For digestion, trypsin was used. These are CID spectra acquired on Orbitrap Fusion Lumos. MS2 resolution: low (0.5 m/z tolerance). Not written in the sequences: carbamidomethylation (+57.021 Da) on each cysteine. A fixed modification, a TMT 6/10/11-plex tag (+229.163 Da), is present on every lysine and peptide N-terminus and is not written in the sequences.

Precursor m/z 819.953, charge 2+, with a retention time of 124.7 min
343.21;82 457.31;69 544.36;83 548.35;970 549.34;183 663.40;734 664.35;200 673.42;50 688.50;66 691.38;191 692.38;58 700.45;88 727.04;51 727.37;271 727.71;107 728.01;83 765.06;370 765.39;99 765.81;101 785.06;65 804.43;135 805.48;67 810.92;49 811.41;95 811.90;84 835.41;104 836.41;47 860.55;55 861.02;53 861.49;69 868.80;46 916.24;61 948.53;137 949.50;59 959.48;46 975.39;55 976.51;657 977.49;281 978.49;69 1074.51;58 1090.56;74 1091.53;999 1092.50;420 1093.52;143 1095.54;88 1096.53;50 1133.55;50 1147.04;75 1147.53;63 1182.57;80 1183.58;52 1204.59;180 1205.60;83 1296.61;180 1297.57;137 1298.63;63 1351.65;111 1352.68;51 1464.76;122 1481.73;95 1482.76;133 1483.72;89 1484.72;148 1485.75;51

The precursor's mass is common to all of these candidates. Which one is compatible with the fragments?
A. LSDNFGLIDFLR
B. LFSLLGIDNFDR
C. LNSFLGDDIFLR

Answer: C

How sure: 99%
Fragment ions: b8 = 1091.53; y4 = 548.35; y5 = 663.40; b7 = 976.51; b8+i = 1092.50; b7+i = 977.49; y5+i = 664.35; b4 = 691.38; y4+i = 549.34; b9 = 1204.59; y11 = 1296.61; y11+i = 1297.57; y8 = 948.53; b5 = 804.43; b11 = 1464.76; b10 = 1351.65; y7 = 835.41; y9 = 1095.54; prec-NH3^2 = 811.90; b9+i = 1205.60; b3 = 544.36; b1 = 343.21; y10 = 1182.57; b6 = 861.49; b2 = 457.31; b5+i = 805.48; y8+i = 949.50; b4+i = 692.38; b8-NH3 = 1074.51; y10+i = 1183.58; b10+i = 1352.68; y9+i = 1096.53; b4-H2O = 673.42; prec-H2O^2 = 810.92; y7+i = 836.41; b7-NH3 = 959.48